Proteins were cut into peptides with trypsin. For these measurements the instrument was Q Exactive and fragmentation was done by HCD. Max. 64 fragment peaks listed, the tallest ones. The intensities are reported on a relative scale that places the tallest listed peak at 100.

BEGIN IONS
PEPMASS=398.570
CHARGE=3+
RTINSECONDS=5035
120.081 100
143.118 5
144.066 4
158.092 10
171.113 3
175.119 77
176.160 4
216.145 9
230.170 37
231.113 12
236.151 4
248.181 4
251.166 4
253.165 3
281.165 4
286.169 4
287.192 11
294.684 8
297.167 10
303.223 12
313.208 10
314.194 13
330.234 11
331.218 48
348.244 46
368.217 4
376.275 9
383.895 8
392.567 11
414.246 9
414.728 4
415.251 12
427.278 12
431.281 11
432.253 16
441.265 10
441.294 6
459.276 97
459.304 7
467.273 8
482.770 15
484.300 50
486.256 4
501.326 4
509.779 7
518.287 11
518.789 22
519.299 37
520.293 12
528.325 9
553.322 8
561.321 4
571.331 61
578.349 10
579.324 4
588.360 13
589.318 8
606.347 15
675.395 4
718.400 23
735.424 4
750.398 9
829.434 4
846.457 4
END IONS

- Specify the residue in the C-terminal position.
  R = arginine.

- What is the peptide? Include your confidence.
  #1 (tmt)-TQFSGLRR [99%]

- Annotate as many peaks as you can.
  120.08: immonium F, 143.12: int. GL-CO, 158.09: y1-NH3, 171.11: int. GL, 175.12: y1, 230.17: whole tag, 251.17: y4++, 286.17: y5-NH3++, 294.68: y5++, 303.22: a1, 313.21: y2-H2O, 314.19: y2-NH3, 331.22: b1, 368.22: y6++, 392.57: p-H2O+++, 414.25: int. SGLR, 427.28: y3-NH3, 431.28: a2, 441.27: b2-H2O, 459.28: b2, 484.30: y4-NH3, 501.33: y4, 571.33: y5-NH3, 578.35: a3, 588.36: y5, 589.32: b3-NH3, 606.35: b3, 718.40: y6-NH3, 735.42: y6, 750.40: b5, 846.46: b6-NH3

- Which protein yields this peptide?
  Lysosomal alpha-mannosidase (MAN2B1, O00754), residues 887 to 894.

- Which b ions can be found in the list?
  b1, b2, b3 and b5.

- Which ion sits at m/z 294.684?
  m/z 294.684: y5++, the last 5 residues (SGLRR), charge 2+.

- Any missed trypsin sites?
  1, C-terminal to R7.